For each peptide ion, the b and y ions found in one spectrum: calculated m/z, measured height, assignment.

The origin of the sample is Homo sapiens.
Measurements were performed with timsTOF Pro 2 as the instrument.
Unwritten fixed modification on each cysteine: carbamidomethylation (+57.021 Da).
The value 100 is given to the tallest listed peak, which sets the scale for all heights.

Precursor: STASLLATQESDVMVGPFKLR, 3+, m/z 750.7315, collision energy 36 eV
- 260.124,25 = b3
- 288.203,34 = y2
- 347.156,53 = b4
- 359.224,30 = y6 2+
- 416.298,6 = y3
- 460.240,18 = b5
- 474.278,34 = y8 2+
- 523.813,15 = y9 2+
- 573.324,15 = b6
- 624.842,65 = y11 2+
- 644.361,15 = b7
- 660.419,36 = y5
- 689.363,16 = y12 2+
- 717.441,31 = y6
- 753.393,37 = y13 2+
- 803.917,35 = y14 2+
- 816.509,16 = y7
- 839.435,100 = y15 2+
- 873.468,6 = b9
- 895.977,38 = y16 2+
- 947.549,14 = y8
- 952.519,15 = y17 2+
- 996.035,13 = y18 2+
- 1031.554,32 = y19 2+
- 1046.618,35 = y9
- 1089.542,8 = b11
- 1161.645,6 = y10
- 1248.677,24 = y11
- 1377.719,15 = y12
- 1505.778,6 = y13

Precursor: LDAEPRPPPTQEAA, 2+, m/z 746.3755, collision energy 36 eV
- 300.155,74 = b3
- 429.198,100 = b4
- 682.352,38 = b6
- 713.346,36 = y7
- 779.405,38 = b7
- 810.399,36 = y8
- 1063.553,20 = y10
- 1074.558,69 = b10
- 1192.596,36 = y11
- 1202.616,33 = b11
- 1331.659,39 = b12

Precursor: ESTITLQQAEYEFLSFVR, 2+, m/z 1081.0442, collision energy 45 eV
- 274.187,30 = y2
- 318.130,100 = b3
- 421.256,29 = y3
- 431.214,53 = b4
- 508.288,96 = y4
- 532.261,45 = b5
- 621.372,34 = y5
- 645.345,57 = b6
- 768.440,13 = y6
- 897.483,52 = y7
- 901.463,27 = b8
- 1060.546,57 = y8
- 1189.589,31 = y9
- 1260.626,26 = y10
- 1388.684,35 = y11
- 1516.743,62 = y12

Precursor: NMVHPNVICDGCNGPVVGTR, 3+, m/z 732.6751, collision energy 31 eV
- 276.167,8 = y2
- 314.692,99 = y6 2+
- 333.188,86 = y3
- 345.159,33 = b3
- 396.695,100 = b7 2+
- 432.257,95 = y4
- 453.237,17 = b8 2+
- 480.240,21 = y9 2+
- 482.218,17 = b4
- 508.751,38 = y10 2+
- 531.325,26 = y5
- 533.252,15 = b9 2+
- 566.264,18 = y11 2+
- 579.271,19 = b5
- 619.276,34 = b11 2+
- 628.378,33 = y6
- 646.280,11 = y12 2+
- 685.399,46 = y7
- 693.314,34 = b6
- 699.292,23 = b12 2+
- 784.824,56 = b14 2+
- 792.382,48 = b7
- 799.442,36 = y8
- 857.904,15 = y16 2+
- 882.884,32 = b16 2+
- 905.466,50 = b8
- 926.433,27 = y17 2+
- 959.473,24 = y9
- 1016.494,7 = y10
- 1065.497,7 = b9
- 1131.521,28 = y11
- 1180.524,15 = b10
- 1237.545,7 = b11
- 1291.552,15 = y12
- 1397.576,17 = b12

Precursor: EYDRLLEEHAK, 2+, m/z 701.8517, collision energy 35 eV
- 355.209,100 = y3
- 484.251,22 = y4
- 613.294,35 = y5
- 726.378,47 = y6
- 790.409,13 = b6
- 919.452,24 = b7
- 1048.495,48 = b8
- 1185.553,40 = b9

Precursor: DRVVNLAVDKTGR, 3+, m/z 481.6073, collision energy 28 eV
- 232.140,49 = y2
- 333.188,43 = y3
- 461.283,46 = y4
- 576.310,100 = y5
- 584.315,53 = b5
- 675.378,56 = y6
- 697.399,20 = b6
- 746.416,57 = y7
- 768.436,32 = b7

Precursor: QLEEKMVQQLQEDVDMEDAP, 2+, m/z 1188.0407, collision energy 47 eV
- 371.193,65 = b3
- 431.177,32 = y4
- 677.245,57 = y6
- 986.498,78 = b8
- 1114.556,32 = b9
- 1148.441,100 = y10
- 1389.584,27 = y12
- 1517.642,70 = y13
- 1599.768,68 = b13

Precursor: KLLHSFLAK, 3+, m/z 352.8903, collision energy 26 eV
- 218.150,61 = y2
- 478.302,19 = y4
- 492.329,23 = b4
- 565.334,100 = y5
- 702.393,42 = y6

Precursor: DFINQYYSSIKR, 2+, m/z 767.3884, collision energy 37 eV
- 263.103,66 = b2
- 303.214,31 = y2
- 376.187,15 = b3
- 416.298,31 = y3
- 490.230,59 = b4
- 503.330,65 = y4
- 590.362,55 = y5
- 618.288,100 = b5
- 753.425,72 = y6
- 781.352,34 = b6
- 916.489,69 = y7
- 1044.547,69 = y8
- 1118.479,21 = b9
- 1158.590,89 = y9
- 1271.674,46 = y10

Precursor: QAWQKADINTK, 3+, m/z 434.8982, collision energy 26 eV
- 248.160,20 = y2
- 362.203,100 = y3
- 386.182,92 = b3
- 459.256,24 = y8 2+
- 475.287,52 = y4
- 528.267,16 = b9 2+
- 552.296,22 = y9 2+
- 578.791,12 = b10 2+
- 590.314,37 = y5
- 661.352,38 = y6
- 789.446,11 = y7
- 917.505,10 = y8

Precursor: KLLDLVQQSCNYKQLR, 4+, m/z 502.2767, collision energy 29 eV
- 242.186,64 = b2
- 288.203,33 = y2
- 354.214,89 = y5 2+
- 355.270,16 = b3
- 416.262,85 = y3
- 470.297,15 = b4
- 491.250,49 = y7 2+
- 534.766,83 = y8 2+
- 544.357,45 = y4
- 583.381,100 = b5
- 598.796,83 = y9 2+
- 650.340,33 = b11 2+
- 662.825,16 = y10 2+
- 707.420,41 = y5
- 712.359,67 = y11 2+
- 821.463,59 = y6
- 981.493,63 = y7
- 1068.526,53 = y8